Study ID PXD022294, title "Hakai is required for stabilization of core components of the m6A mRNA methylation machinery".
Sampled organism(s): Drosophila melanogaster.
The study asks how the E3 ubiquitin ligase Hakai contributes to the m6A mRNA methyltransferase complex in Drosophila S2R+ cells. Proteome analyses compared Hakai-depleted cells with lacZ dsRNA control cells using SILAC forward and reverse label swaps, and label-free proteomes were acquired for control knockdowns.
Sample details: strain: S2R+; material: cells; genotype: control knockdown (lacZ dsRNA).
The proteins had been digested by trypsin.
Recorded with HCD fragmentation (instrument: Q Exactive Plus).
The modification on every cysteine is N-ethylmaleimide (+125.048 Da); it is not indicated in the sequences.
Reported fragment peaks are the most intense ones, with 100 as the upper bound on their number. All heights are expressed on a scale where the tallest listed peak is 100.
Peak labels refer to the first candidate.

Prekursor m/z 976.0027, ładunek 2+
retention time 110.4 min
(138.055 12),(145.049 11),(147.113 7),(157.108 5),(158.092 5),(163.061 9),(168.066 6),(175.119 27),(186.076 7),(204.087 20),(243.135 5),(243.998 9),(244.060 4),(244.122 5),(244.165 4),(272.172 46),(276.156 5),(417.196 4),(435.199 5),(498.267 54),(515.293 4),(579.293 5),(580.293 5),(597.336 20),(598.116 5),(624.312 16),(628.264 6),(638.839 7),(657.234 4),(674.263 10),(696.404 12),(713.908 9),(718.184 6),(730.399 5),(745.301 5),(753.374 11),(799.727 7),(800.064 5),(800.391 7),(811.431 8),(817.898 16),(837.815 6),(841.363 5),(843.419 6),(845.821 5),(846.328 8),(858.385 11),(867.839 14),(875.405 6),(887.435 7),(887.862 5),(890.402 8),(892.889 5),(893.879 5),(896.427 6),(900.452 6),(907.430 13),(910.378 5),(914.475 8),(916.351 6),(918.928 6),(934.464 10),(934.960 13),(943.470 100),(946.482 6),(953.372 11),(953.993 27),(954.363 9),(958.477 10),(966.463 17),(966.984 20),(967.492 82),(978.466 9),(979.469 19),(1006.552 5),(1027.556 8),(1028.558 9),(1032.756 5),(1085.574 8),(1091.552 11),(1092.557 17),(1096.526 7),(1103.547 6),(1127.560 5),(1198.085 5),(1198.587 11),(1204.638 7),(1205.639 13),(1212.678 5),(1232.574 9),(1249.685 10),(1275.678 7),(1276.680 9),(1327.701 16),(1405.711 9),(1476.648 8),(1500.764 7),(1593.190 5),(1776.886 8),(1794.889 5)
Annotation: 175.119 (y1 +R), 624.312 (y5), 1794.889 (y17), 1085.574 (b11), 1327.701 (b13 +LE), 1776.886 (b17), 157.108 (y1-H2O), 158.092 (y1-NH3), 435.199 (y3-NH3), 753.374 (y14-H2O++), 967.492 (precursor-NH3++)
Sequences that fit:
1. RATVQNSVTGALETANYR: 0.60
Observed mass: 1949.991 Da